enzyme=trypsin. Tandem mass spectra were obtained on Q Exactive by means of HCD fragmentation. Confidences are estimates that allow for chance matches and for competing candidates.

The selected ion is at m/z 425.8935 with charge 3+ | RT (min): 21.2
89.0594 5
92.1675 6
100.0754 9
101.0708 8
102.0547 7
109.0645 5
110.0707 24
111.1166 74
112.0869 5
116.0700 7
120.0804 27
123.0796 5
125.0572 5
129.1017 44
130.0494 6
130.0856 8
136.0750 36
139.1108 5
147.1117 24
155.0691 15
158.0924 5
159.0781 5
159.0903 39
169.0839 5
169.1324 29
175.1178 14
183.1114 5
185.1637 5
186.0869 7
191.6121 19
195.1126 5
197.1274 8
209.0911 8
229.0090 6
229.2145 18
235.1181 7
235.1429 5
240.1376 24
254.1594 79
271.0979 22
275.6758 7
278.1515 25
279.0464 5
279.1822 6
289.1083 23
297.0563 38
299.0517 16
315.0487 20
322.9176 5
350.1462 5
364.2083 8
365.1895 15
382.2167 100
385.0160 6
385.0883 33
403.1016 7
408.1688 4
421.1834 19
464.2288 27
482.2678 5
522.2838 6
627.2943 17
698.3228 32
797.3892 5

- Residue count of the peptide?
  10 residues.

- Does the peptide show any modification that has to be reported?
  Modifications to report: none.

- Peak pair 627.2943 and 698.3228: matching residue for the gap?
  The observed gap, 71.0285, agrees with the residue mass of alanine (A), 71.0371.

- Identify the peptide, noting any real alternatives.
  - RPQPVAYWMK (prob. 99%)

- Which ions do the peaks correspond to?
  147.1117 y1, 278.1515 y2, 464.2288 y3, 627.2943 y4, 698.3228 y5, 797.3892 y6, 254.1594 b2, 382.2167 b3, 191.6121 b3^2+, 240.1376 b4^2+, 129.1017 y1-H2O, 130.0856 y1-NH3, 364.2083 b3-H2O, 365.1895 b3-NH3, 169.1324 int PV-CO, 197.1274 int PV, 350.1462 int YW, 421.1834 int AYW, 101.0708 imm(Q), 112.0869 imm(R-NH3), 136.0750 imm(Y), 159.0903 imm(W)